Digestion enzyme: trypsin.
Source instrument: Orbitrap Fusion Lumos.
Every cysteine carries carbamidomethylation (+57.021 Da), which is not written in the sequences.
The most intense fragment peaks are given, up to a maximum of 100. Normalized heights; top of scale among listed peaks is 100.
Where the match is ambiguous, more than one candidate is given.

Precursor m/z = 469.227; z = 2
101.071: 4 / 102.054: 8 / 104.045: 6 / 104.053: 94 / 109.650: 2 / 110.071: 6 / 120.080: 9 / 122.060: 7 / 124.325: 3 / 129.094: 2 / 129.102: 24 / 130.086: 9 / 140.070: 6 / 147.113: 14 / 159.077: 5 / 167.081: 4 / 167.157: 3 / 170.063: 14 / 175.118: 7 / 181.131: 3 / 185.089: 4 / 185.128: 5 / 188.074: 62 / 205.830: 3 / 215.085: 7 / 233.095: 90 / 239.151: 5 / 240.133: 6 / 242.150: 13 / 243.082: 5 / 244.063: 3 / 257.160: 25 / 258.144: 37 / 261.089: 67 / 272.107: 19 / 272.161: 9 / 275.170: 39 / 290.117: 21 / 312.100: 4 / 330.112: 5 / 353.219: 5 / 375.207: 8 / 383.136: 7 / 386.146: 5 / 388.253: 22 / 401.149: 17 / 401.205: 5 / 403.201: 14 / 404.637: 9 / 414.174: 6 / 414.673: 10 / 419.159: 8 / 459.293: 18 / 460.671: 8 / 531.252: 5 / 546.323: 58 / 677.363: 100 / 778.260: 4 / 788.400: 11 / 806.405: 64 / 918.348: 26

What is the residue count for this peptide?
8 residues.

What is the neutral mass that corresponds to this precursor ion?
936.439 Da, where the mass equals 2 times (m/z − 1.00728).

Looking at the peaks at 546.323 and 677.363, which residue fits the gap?
Subtraction gives 131.040, which matches the residue mass of methionine (M) (131.040).

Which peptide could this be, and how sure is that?
MEMSALQK
Conf.: very high, 99%

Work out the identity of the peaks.
m/z 677.363: y6
m/z 104.053: immonium M
m/z 233.095: a2
m/z 261.089: b2
m/z 806.405: y7
m/z 546.323: y5
m/z 275.170: y2
m/z 258.144: y2-NH3
m/z 257.160: y2-H2O
m/z 129.102: y1-H2O
m/z 388.253: y3
m/z 290.117: int(MSA)
m/z 272.107: int(MSA-H2O)
m/z 459.293: y4
m/z 147.113: y1
m/z 403.201: int(MSAL)
m/z 242.150: int(LQ)
m/z 788.400: y7-H2O
m/z 130.086: y1-NH3
m/z 272.161: int(SAL)
m/z 419.159: int(EMSA)
m/z 102.054: immonium E
m/z 185.128: int(AL)
m/z 159.077: int(SA)
m/z 243.082: b2-H2O
m/z 101.071: immonium Q